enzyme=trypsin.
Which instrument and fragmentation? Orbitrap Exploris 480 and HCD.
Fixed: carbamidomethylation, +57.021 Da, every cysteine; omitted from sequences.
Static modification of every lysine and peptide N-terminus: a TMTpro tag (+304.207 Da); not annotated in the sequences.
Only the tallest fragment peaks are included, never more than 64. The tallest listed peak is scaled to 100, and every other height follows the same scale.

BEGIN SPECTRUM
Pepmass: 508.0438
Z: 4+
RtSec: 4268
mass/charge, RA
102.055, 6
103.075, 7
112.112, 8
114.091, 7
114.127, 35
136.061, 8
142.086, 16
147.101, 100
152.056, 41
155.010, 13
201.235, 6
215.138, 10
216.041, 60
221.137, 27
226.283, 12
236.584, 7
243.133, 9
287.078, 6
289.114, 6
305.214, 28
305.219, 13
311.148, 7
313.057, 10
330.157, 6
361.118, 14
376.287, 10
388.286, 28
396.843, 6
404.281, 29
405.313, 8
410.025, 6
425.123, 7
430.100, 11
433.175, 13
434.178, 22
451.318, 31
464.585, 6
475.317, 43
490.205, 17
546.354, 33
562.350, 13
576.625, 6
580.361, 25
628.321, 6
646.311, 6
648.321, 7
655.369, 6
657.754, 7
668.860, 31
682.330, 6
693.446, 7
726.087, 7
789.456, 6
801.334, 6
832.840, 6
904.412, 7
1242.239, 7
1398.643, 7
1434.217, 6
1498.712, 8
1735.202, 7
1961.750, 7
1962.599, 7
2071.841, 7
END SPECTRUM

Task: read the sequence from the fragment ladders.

The 4+ precursor ion, m/z 508.0438, has neutral mass 2028.146 Da.

Start at 19.018 (water plus a proton) and follow the y series from the C-terminus:
y1 451.318: +432.300 = K(+304.21)
y2 580.361: +129.043 = E
y3 693.446: +113.085 = L/I
Subtracting the last y ion from MH+: 1335.71 = a gap of unknown composition

The b series goes from the N-terminus, and its starting value is a proton (1.007):
b1 404.281: +403.274 = V with the terminal +304.21
b2 475.317: +71.036 = A
b3 546.354: +71.037 = A
b ion 904.412: +358.058 = a gap of unknown composition

b 904.412 plus y 693.446 differs from the neutral mass plus two protons by 432.30 = K(+304.21)

Partial sequence: VAA[358.058 Da]KLEK. Read L as L or I.

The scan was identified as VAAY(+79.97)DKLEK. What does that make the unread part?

Y(+79.97)D weighs 358.057, for the gap of 358.058.
Its calculated mass is 2028.148 Da, and the precursor gives 2028.146.

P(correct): 0.99
Marked peaks: 102.055 (Imm-E) | 216.041 (Imm-Y(ph)) | 305.214 (tag ion) | 376.287 (a1) | 404.281 (b1) | 430.100 (int(AY(+79.97)D)) | 451.318 (y1) | 475.317 (b2) | 546.354 (b3) | 562.350 (y2-H2O) | 580.361 (y2) | 668.860 (b6 2+) | 693.446 (y3) | 904.412 (b5)